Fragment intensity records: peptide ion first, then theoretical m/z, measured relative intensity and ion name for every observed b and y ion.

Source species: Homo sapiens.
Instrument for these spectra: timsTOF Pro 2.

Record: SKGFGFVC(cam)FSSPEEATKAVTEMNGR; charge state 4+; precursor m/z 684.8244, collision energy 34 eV
m/z=303.637, I=7265 = y5++
m/z=362.195, I=6860 = b7++
m/z=442.210, I=5000 = b8++
m/z=477.224, I=3720 = y4+
m/z=477.246, I=4360 = b5+
m/z=503.261, I=5117 = y9++
m/z=589.303, I=4882 = y11++
m/z=606.266, I=3022 = y5+
m/z=624.314, I=523 = b6+
m/z=653.825, I=5932 = y12++
m/z=707.314, I=3896 = y6+
m/z=718.346, I=4301 = y13++
m/z=723.382, I=5463 = b7+
m/z=766.872, I=4128 = y14++
m/z=806.383, I=3838 = y7+
m/z=810.388, I=6044 = y15++
m/z=853.904, I=9999 = y16++
m/z=877.420, I=4826 = y8+
m/z=883.413, I=2966 = b8+
m/z=927.439, I=5346 = y17++
m/z=1005.515, I=3488 = y9+
m/z=1030.481, I=4243 = b9+
m/z=1106.562, I=3371 = y10+
m/z=1117.514, I=2209 = b10+
m/z=1232.567, I=1337 = y22++

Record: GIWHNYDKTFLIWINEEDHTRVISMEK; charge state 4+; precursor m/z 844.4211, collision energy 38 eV
m/z=276.155, I=1295 = y2+
m/z=494.228, I=5541 = y4+
m/z=494.251, I=1503 = b4+
m/z=550.798, I=5336 = y9++
m/z=558.267, I=4506 = b9++
m/z=608.294, I=933 = b5+
m/z=608.311, I=2539 = y10++
m/z=631.801, I=9272 = b10++
m/z=672.832, I=3938 = y11++
m/z=688.343, I=6269 = b11++
m/z=744.885, I=3833 = b12++
m/z=771.357, I=3056 = b6+
m/z=794.375, I=4506 = y13++
m/z=837.925, I=4455 = b13++
m/z=850.917, I=2641 = y14++
m/z=886.384, I=2954 = b7+
m/z=894.467, I=3161 = b14++
m/z=943.957, I=2849 = y15++
m/z=1000.499, I=9999 = y16++
m/z=1014.479, I=2331 = b8+
m/z=1057.041, I=3213 = y17++
m/z=1080.531, I=2176 = b17++
m/z=1115.527, I=3161 = b9+
m/z=1130.575, I=4973 = y18++
m/z=1181.099, I=518 = y19++
m/z=1441.213, I=2590 = y23++
m/z=1488.763, I=2383 = b12+

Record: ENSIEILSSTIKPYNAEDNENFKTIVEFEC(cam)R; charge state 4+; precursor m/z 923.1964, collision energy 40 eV
m/z=331.125, I=6240 = b3+
m/z=335.150, I=6493 = y2+
m/z=420.189, I=9569 = y6++
m/z=444.209, I=9657 = b4+
m/z=464.192, I=1880 = y3+
m/z=573.251, I=7948 = b5+
m/z=611.261, I=5727 = y4+
m/z=658.359, I=8544 = b12++
m/z=686.336, I=9999 = b6+
m/z=740.303, I=6410 = y5+
m/z=799.420, I=2051 = b7+
m/z=839.372, I=3332 = y6+
m/z=843.401, I=6493 = y13++
m/z=880.957, I=4272 = b16++
m/z=886.452, I=4357 = b8+
m/z=900.915, I=4016 = y14++
m/z=952.456, I=4443 = y7+
m/z=965.436, I=7778 = y15++
m/z=1002.992, I=5981 = b18++
m/z=1053.503, I=5810 = y8+
m/z=1074.531, I=2051 = b10+
m/z=1139.508, I=6581 = y18++
m/z=1188.034, I=8202 = y19++
m/z=1252.082, I=6323 = y20++
m/z=1359.147, I=4785 = y22++

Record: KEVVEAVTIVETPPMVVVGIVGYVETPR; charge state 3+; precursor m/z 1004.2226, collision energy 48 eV
m/z=502.262, I=1637 = y4+
m/z=821.415, I=4726 = y7+
m/z=856.477, I=9999 = b8+
m/z=1090.589, I=9272 = y10+
m/z=1189.658, I=6728 = y11+
m/z=1197.672, I=6547 = b11+
m/z=1298.720, I=6181 = b12+

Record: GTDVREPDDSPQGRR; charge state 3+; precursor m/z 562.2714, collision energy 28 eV
m/z=350.696, I=9999 = y6++
m/z=388.242, I=3855 = y3+
m/z=408.210, I=2710 = y7++
m/z=529.273, I=1385 = b5+
m/z=755.368, I=6503 = b7+
m/z=870.395, I=4216 = b8+
m/z=985.422, I=2832 = b9+
m/z=1072.454, I=2590 = b10+